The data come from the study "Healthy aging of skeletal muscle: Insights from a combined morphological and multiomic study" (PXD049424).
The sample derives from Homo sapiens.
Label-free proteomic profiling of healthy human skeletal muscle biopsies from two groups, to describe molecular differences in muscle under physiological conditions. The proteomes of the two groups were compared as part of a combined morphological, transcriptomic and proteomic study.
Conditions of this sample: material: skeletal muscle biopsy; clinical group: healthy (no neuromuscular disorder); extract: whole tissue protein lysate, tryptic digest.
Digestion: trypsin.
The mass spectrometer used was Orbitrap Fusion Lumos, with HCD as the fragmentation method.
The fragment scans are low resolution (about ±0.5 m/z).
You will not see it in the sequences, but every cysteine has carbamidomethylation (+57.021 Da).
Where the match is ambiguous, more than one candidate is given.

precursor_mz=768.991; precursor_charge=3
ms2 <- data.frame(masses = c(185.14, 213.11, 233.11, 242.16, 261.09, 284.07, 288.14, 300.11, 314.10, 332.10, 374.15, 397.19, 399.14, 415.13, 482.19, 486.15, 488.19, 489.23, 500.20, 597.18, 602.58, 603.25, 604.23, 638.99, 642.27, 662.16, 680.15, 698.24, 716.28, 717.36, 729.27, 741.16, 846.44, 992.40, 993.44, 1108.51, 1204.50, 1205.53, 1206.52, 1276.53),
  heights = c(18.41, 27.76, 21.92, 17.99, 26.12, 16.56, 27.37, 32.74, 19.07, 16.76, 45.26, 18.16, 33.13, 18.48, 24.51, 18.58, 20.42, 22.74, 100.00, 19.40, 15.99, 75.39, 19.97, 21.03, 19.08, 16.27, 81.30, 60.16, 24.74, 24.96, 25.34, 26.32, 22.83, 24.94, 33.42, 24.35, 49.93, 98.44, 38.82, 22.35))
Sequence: CSNCYMVWGGDFVSPGQQGR - very likely
PTMs: only the fixed ones
Elemental formula: C97H141N29O31S3
Cleavages seen: 4 of 19
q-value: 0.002
Protein: Ryanodine receptor 1 (RYR1, P21817)
Protein positions: 1488-1507
Organism: Homo sapiens
Order not fixed by the main ion series: C1-W8, G9-V13, P15-G16, Q17-R20
Ion assignments: 488.19 = y4+ | 603.25 = y12++ | 642.27 = y6+ | 729.27 = y7+ | 1204.50 = y12+